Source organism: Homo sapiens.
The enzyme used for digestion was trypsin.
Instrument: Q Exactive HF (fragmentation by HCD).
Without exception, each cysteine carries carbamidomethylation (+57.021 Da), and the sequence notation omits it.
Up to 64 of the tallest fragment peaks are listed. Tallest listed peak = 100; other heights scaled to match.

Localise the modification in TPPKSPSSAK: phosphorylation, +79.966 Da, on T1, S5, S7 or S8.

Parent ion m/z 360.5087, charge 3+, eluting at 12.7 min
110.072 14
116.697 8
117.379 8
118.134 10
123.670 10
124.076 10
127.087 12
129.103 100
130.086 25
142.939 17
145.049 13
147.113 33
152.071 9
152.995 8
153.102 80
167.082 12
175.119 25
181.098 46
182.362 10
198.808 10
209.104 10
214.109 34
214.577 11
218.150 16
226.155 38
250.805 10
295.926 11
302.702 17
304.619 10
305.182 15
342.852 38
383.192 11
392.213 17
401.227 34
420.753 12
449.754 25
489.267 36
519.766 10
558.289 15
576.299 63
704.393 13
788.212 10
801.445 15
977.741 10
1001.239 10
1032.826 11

The peptide is T(+79.97)PPKSPSSAK, with the modification on T1. ion(s): y8++ at 401.227, y9++ at 449.754 and y6+ at 576.299 | fits: T1 | does not fit: S5. Putting the modification on T1 matches y8++ at 401.227, y5+ at 489.267 and y6+ at 576.299; putting it on S7 does not. Checked against y8++ at 401.227, y5+ at 489.267 and y6+ at 576.299: T1 fits, no fit for S8.

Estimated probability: 0.99
Labelled peaks:
* 129.10 = y1-H2O+
* 130.09 = y1-NH3+
* 147.11 = y1+
* 181.10 = b2-H3PO4+
* 218.15 = y2+
* 305.18 = y3+
* 392.21 = y4+
* 401.23 = y8++
* 449.75 = y9++
* 489.27 = y5+
* 558.29 = y6-H2O+
* 576.30 = y6+
* 704.39 = y7+
* 801.45 = y8+